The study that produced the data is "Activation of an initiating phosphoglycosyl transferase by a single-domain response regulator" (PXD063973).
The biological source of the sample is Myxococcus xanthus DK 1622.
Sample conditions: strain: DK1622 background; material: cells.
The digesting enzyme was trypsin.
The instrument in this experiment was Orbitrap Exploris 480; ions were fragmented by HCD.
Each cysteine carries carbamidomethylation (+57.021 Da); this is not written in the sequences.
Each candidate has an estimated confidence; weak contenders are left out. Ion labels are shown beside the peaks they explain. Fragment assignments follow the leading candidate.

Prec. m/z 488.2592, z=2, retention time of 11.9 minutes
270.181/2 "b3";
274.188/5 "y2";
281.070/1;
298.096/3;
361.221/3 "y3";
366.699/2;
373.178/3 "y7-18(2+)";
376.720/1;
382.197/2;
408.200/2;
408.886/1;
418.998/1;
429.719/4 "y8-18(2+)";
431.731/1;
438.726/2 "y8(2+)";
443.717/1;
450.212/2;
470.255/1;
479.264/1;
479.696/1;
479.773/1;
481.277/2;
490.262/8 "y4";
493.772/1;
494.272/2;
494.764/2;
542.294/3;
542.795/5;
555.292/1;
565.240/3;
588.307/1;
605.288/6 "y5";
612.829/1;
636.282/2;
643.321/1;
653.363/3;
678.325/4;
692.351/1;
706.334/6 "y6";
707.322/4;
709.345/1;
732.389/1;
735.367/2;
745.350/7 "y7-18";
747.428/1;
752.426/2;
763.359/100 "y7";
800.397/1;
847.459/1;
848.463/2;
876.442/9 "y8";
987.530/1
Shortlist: {"VIGTDESVR": "secure, 99%"}
Formula: C40H70N12O16
Share of listed intensity explained: 68%
Backbone bonds with an ion: 7 of 8
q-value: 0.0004
Source protein: Peptidase, M16 (Pitrilysin) family (MXAN_1141, Q1DD72)
Measured neutral mass: 974.504 Da
Order not shown by the fragments: V8-R9